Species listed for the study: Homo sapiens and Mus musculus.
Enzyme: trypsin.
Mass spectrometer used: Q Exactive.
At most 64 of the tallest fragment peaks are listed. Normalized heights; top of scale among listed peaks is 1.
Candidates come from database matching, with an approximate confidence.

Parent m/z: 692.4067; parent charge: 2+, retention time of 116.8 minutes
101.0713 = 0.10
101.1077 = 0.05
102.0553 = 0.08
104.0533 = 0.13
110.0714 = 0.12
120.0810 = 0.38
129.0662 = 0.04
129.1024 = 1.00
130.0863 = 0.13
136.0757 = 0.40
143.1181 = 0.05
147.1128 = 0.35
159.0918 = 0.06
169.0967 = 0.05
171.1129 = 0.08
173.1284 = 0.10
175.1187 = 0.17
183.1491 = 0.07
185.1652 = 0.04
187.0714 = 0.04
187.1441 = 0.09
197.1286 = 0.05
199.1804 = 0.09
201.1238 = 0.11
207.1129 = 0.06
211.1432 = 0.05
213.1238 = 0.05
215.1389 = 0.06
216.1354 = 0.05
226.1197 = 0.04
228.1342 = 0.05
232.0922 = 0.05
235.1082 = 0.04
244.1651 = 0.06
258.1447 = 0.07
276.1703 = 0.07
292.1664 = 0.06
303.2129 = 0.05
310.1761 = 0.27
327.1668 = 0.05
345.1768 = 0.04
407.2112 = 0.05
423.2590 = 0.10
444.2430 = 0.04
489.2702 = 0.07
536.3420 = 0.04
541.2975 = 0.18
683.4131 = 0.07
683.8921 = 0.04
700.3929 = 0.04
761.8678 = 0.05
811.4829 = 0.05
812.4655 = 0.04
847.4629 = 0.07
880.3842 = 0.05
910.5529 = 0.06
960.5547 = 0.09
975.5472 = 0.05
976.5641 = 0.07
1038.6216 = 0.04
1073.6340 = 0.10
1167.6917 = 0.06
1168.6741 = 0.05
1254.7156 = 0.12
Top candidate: KSGSLVQFLLYK via the M+1 peak 0.90
PTMs: none | Molecular formula: C66H107N15O17 | Theoretical neutral mass: 1381.7969 Da | Bond coverage: 9 of 11 | Neutral mass: 1382.799 Da (M+1 peak)
Peak labels: [(101.0713, "imm(Q)"), (101.1077, "a1"), (120.0810, "imm(F)"), (129.1024, "y1-H2O"), (130.0863, "y1-NH3"), (136.0757, "imm(Y)"), (147.1128, "y1"), (216.1354, "b2"), (232.0922, "SGS internal"), (258.1447, "GSL internal"), (292.1664, "y2-H2O"), (310.1761, "y2"), (345.1768, "SGSL internal"), (423.2590, "y3"), (536.3420, "y4"), (683.4131, "y5"), (700.3929, "b7"), (811.4829, "y6"), (847.4629, "b8"), (910.5529, "y7"), (960.5547, "b9"), (1073.6340, "b10"), (1167.6917, "y10"), (1254.7156, "y11")]